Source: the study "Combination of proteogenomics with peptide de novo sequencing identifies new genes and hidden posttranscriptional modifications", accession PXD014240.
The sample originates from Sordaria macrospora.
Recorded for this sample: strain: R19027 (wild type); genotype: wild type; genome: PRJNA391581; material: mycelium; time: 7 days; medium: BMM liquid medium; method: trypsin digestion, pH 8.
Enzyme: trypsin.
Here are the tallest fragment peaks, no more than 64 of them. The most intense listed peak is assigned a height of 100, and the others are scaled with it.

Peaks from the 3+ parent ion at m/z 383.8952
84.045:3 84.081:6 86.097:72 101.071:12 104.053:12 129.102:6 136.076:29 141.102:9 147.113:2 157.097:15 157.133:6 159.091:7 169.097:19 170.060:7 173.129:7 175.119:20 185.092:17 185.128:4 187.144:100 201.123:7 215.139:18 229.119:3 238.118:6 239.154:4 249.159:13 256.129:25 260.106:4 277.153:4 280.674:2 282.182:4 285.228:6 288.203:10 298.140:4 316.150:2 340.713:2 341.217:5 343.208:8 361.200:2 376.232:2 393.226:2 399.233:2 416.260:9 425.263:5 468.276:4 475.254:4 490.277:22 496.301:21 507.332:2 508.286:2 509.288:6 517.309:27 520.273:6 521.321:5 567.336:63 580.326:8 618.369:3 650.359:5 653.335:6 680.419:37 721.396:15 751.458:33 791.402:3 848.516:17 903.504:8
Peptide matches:
#1 TLSPAIAAHLR [almost certain]
Theoretical neutral mass: 1148.6666 Da | Cleavages seen: 9 of 10 | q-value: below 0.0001 | Taxon: Sordaria macrospora | Residues whose order the peaks leave open: T1-L2
Ion assignments: 86.097 -> Imm-L/I, 141.102 -> internal-PA-CO, 157.097 -> internal-SP-CO, 157.133 -> internal-AI-CO, 169.097 -> internal-PA, 173.129 -> internal-LS-CO, 175.119 -> y1, 185.092 -> internal-SP, 185.128 -> internal-AI, 187.144 -> a2, 201.123 -> internal-LS, 215.139 -> b2, 238.118 -> internal-SPA-H2O, 256.129 -> internal-SPA, 282.182 -> internal-PAI, 288.203 -> y2, 340.713 -> y6++, 376.232 -> y7++, 393.226 -> internal-IAAH, 425.263 -> y3, 468.276 -> y9++, 496.301 -> y4, 567.336 -> y5, 680.419 -> y6, 751.458 -> y7, 848.516 -> y8
Probable second peptide in the scan: LDSIAEAFRK, charge 3, m/z 383.88; its peaks: 147.113 -> y1, 229.119 -> b2, 316.150 -> b3, 521.321 -> y4, 650.359 -> y5, 721.396 -> y6